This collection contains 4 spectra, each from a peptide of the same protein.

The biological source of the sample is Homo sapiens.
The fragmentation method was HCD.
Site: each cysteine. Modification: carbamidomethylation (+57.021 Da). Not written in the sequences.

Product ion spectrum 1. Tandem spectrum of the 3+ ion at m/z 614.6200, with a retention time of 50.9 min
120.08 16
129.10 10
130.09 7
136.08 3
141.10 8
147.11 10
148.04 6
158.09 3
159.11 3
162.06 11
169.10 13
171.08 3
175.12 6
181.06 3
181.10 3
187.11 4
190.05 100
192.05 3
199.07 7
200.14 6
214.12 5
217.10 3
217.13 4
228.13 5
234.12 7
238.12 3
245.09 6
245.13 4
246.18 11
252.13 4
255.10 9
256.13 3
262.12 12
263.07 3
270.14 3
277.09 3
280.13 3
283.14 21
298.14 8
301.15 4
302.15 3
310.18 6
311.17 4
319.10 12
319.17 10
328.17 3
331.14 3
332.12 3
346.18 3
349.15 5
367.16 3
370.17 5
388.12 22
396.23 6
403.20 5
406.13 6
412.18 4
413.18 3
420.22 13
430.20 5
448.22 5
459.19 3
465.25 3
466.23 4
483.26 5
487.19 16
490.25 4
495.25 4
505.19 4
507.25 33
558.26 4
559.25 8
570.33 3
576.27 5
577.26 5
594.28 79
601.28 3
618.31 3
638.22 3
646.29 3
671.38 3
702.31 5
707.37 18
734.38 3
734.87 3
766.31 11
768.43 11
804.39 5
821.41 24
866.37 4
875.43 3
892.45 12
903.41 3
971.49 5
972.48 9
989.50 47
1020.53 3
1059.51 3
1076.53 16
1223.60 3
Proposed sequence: [+42.0106]-M[+15.9949]ESVNFSPANLSSTGSR, probability 0.90
Matched peaks:
175.12  y1
319.17  y3
420.22  y4
507.25  y5
594.28  y6
707.37  y7
821.41  y8
892.45  y9
989.50  y10
495.25  y10++
1076.53  y11
1223.60  y12
190.05  b1
319.10  b2
406.13  b3
505.19  b4
766.31  b6
158.09  y1-NH3
245.13  y2-NH3
302.15  y3-NH3
576.27  y6-H2O
804.39  y8-NH3
875.43  y9-NH3
971.49  y10-H2O
972.48  y10-NH3
1059.51  y11-NH3
255.10  b2-CH4SO
388.12  b3-H2O
487.19  b4-H2O
702.31  b6-CH4SO
162.06  a1
141.10  internal PA-CO
159.11  internal SV-CO
169.10  internal PA
187.11  internal SV
200.14  internal NL-CO
214.12  internal VN
228.13  internal NL
234.12  internal NF-CO
238.12  internal SPA-H2O
256.13  internal SPA
262.12  internal NF
283.14  internal PAN
301.15  internal SVN
331.14  internal NFS-H2O
349.15  internal NFS
370.17  internal SPAN
396.23  internal PANL
403.20  internal FSPA
448.22  internal SVNF
483.26  internal PANLS
120.08  imm(F)

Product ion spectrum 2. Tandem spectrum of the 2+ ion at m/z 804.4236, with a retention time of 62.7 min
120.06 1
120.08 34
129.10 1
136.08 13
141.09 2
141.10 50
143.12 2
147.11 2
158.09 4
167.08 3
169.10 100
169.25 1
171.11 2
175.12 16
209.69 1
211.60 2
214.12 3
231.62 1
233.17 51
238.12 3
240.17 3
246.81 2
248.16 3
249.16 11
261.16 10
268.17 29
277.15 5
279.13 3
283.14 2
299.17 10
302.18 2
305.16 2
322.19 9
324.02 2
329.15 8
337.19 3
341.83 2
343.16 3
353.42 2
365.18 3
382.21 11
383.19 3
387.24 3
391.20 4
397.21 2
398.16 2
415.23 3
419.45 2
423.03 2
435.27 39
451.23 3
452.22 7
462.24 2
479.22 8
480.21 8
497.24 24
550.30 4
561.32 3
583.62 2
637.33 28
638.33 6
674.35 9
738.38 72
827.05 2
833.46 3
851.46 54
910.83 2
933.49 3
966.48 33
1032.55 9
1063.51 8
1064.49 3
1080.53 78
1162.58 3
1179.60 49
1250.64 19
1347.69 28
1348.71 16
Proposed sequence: FIPAVNDLTSDLFR, probability 0.99
Matched peaks:
175.12  y1
322.19  y2
435.27  y3
550.30  y4
637.33  y5
738.38  y6
851.46  y7
966.48  y8
1080.53  y9
1179.60  y10
1250.64  y11
1347.69  y12
674.35  y12++
261.16  b2
158.09  y1-NH3
305.16  y2-NH3
833.46  y7-H2O
1063.51  y9-NH3
1162.58  y10-NH3
233.17  a2
141.10  internal PA-CO
143.12  internal AV-CO
169.10  internal PA
171.11  internal AV
214.12  internal VN
268.17  internal PAV
329.15  internal VND
343.16  internal NDL
382.21  internal PAVN
497.24  internal PAVND
120.08  imm(F)
Probable co-eluting peptide: YLNALVDSAVALETK, 2+, precursor 803.94. Ions: y1 147.11, y2 248.16, b2 277.15, b3 391.20, b4 462.24, y5 561.32, y9 933.49, y10 1032.55

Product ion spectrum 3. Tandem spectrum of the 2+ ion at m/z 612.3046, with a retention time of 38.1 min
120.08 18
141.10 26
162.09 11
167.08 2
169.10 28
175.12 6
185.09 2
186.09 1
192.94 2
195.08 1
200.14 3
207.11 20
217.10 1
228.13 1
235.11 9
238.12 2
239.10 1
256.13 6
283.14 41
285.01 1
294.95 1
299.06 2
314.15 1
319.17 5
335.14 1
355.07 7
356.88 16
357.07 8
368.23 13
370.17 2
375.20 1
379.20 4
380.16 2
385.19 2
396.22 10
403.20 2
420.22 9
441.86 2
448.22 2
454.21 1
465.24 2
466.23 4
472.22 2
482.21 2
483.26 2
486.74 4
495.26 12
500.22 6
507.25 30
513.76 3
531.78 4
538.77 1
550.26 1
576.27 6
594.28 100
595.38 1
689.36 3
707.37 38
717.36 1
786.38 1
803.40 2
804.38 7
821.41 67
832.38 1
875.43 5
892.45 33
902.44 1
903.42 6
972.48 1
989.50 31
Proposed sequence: FSPANLSSTGSR, probability 0.99
Matched peaks:
175.12  y1
319.17  y3
420.22  y4
507.25  y5
594.28  y6
707.37  y7
821.41  y8
892.45  y9
989.50  y10
495.26  y10++
538.77  y11++
235.11  b2
403.20  b4
717.36  b7
804.38  b8
576.27  y6-H2O
689.36  y7-H2O
803.40  y8-H2O
972.48  y10-NH3
486.74  y10-NH3++
217.10  b2-H2O
314.15  b3-H2O
385.19  b4-H2O
500.22  b5-NH3
786.38  b8-H2O
207.11  a2
375.20  a4
141.10  internal PA-CO
167.08  internal SP-H2O
169.10  internal PA
185.09  internal SP
186.09  internal AN
200.14  internal NL-CO
228.13  internal NL
238.12  internal SPA-H2O
256.13  internal SPA
283.14  internal PAN
370.17  internal SPAN
396.22  internal PANL
483.26  internal PANLS
120.08  imm(F)

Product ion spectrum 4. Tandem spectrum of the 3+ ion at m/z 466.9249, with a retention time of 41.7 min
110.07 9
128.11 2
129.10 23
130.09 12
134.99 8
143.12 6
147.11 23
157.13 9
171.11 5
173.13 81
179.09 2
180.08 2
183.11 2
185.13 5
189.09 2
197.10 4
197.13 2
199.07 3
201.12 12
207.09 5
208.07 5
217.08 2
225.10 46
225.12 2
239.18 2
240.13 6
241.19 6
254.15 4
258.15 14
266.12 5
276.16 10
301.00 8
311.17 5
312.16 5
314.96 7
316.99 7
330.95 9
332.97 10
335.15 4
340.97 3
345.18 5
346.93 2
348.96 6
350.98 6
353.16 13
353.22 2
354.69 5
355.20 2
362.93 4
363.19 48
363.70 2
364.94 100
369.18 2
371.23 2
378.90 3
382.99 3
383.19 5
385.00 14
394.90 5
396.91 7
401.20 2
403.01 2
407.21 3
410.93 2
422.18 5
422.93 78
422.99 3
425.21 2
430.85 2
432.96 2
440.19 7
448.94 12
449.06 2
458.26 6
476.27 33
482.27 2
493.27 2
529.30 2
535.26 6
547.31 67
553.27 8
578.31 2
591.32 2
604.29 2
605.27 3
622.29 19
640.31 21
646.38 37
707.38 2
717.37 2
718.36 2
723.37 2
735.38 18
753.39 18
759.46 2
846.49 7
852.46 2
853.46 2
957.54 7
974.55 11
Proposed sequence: SLSHQSLVALSEK, probability 0.99
Matched peaks:
147.11  y1
276.16  y2
363.19  y3
476.27  y4
547.31  y5
646.38  y6
759.46  y7
846.49  y8
974.55  y9
201.12  b2
425.21  b4
553.27  b5
640.31  b6
753.39  b7
852.46  b8
129.10  y1-H2O
130.09  y1-NH3
258.15  y2-H2O
345.18  y3-H2O
458.26  y4-H2O
529.30  y5-H2O
371.23  y7-H2O++
183.11  b2-H2O
407.21  b4-H2O
535.26  b5-H2O
622.29  b6-H2O
735.38  b7-H2O
173.13  a2
143.12  internal VA-CO
157.13  internal AL-CO
171.11  internal VA
185.13  internal AL
189.09  internal SE-CO
197.10  internal SH-CO
199.07  internal SE-H2O
207.09  internal SH-H2O
217.08  internal SE
225.10  internal SH
266.12  internal HQ
335.15  internal SHQ-H2O
353.16  internal SHQ
440.19  internal SHQS
110.07  imm(H)
853.46  b8 13C

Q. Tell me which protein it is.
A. HAUS augmin-like complex subunit 1 (HAUS1, Q96CS2).

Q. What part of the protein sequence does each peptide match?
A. MESVNFSPANLSSTGSR (77-93), FSPANLSSTGSR (82-93), FIPAVNDLTSDLFR (115-128), SLSHQSLVALSEK (211-223).

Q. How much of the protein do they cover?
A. The peptides cover 44 of the 278 residues, i.e. 16%.